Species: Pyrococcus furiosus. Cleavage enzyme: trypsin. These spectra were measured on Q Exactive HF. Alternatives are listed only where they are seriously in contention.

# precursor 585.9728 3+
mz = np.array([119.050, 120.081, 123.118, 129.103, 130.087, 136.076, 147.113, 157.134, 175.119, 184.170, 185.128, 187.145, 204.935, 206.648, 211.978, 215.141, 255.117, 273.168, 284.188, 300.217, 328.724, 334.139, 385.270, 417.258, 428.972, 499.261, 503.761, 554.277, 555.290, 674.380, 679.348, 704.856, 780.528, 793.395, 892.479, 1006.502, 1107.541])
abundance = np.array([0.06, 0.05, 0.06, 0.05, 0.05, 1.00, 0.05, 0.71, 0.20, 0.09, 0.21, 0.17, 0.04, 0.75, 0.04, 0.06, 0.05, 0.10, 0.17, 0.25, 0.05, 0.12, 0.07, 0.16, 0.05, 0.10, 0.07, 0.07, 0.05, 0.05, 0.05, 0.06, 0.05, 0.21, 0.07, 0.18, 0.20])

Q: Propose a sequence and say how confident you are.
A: ALYSTLTNVNFDKNR - very strong

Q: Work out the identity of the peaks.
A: 120.08 = imm F, 136.08 = imm Y, 157.13 = a2, 175.12 = y1, 185.13 = b2, 417.26 = y3, 503.76 = y8++, 554.28 = y9++, 679.35 = y5, 704.86 = y12++, 793.40 = y6, 892.48 = y7, 1006.50 = y8, 1107.54 = y9

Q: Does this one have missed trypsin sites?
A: 1, C-terminal to K13.

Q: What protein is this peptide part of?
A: Hydroxylamine reductase (hcp, Q8U2Y6), residues 76 to 90.

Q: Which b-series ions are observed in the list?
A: b2.